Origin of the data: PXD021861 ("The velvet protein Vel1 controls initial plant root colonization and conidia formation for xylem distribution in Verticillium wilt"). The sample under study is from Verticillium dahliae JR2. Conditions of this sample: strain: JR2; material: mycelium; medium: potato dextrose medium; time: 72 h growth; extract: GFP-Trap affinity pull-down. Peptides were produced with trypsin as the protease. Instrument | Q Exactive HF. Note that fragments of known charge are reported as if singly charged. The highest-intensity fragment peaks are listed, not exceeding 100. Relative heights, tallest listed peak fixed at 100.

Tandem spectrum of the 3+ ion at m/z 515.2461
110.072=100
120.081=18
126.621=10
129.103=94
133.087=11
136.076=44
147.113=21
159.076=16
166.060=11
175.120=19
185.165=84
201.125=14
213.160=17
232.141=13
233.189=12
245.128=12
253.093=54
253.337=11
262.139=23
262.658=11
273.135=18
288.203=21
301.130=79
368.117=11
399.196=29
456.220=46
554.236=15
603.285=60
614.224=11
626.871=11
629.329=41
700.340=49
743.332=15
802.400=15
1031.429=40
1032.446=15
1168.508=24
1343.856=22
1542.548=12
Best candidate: IVYHDDTPFGHDK, 99%
Modified residues: none
Elemental formula: C70H98N18O22
Calculated monoisotopic mass: 1542.7103 Da
Mass error: +4.0 ppm
Matched intensity: 76%
Bond coverage: 10 of 12
Protein: Phosphoserine phosphatase (BJF96_g6895, A0AA45AKM8)
Protein's organism: Verticillium dahliae
Measured neutral mass: 1542.716 Da
Order not shown by the fragments: I1-V2
Peak assignments:
ion	m/z
y1+	147.11
y2+	262.14
y3+	399.20
y4+	456.22
y5+	603.29
y6+	700.34
y9+	1031.43
y10+	1168.51
b2+	213.16
b6+	743.33
y1-H2O+	129.10
a2+	185.17
int(PF)	245.13
int(HD)	253.09
int(YH-CO)	273.14
int(YH)	301.13
int(HDD)	368.12
int(PFGHD)	554.24
imm(H)	110.07
imm(F)	120.08
imm(Y)	136.08